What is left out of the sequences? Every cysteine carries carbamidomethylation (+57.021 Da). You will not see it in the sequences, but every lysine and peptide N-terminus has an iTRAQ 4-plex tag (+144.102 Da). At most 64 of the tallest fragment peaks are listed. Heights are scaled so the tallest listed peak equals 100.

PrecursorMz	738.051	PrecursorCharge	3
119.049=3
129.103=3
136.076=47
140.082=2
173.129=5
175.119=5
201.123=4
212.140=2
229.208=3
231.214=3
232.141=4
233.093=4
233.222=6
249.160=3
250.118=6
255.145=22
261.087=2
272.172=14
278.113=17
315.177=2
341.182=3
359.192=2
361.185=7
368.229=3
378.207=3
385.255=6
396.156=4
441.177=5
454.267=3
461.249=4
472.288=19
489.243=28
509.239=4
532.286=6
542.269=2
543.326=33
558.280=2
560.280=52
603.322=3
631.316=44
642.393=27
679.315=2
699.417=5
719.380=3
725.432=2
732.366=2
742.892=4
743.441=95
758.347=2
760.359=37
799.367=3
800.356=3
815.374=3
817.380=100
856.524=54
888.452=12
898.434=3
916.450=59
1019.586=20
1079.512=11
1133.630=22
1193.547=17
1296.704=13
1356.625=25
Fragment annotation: 175.119: y1 +R; 272.172: y2 +P; 385.255: y3 +L; 472.288: y4 +S; 543.326: y5 +A; 642.393: y6 +V; 743.441: y7 +T; 856.524: y8 +I; 1019.586: y9 +Y; 1133.630: y10 +N; 1296.704: y11 +Y; 232.141: b1 +S; 361.185: b2 +E; 489.243: b3 +Q; 560.280: b4 +A; 631.316: b5 +A; 760.359: b6 +E; 817.380: b7 +G; 916.450: b8 +V; 1079.512: b9 +Y; 1193.547: b10 +N; 1356.625: b11 +Y; 255.145: y2-17; 368.229: y3-17; 725.432: y7-18; 542.269: b4-18; 799.367: b7-18; 800.356: b7-17; 898.434: b8-18; 461.249: a3; 532.286: a4; 603.322: a5; 732.366: a6; 888.452: a8; 173.129: int(TV-28); 201.123: int(TV); 250.118: int(YN-28); 278.113: int(YN); 359.192: int(TVAS); 441.177: int(YNY); 136.076: immonium Y
Possible sequences: {"SEQAAEGVYNYITVASLPR": 0.99}
PTMs: only the fixed ones
Elemental formula: C95[13C]3H154N25[15N]O32
Monoisotopic mass: 2211.1293 Da
Matched intensity: 92%
Bonds covered: 18 of 18
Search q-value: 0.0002

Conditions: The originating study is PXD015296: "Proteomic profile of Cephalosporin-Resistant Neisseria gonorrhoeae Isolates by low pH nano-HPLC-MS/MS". Source organism: Neisseria gonorrhoeae. Sample conditions: material: cells; medium: GC agar; time: 20 h growth; extract: whole-cell lysate, tryptic peptides; itraq channels: reference strain ATCC 49226 (114) and three cephalosporin-resistant clinical isolates (115, 116, 117). The peptides come from proteins digested with trypsin. Measured on Q Exactive.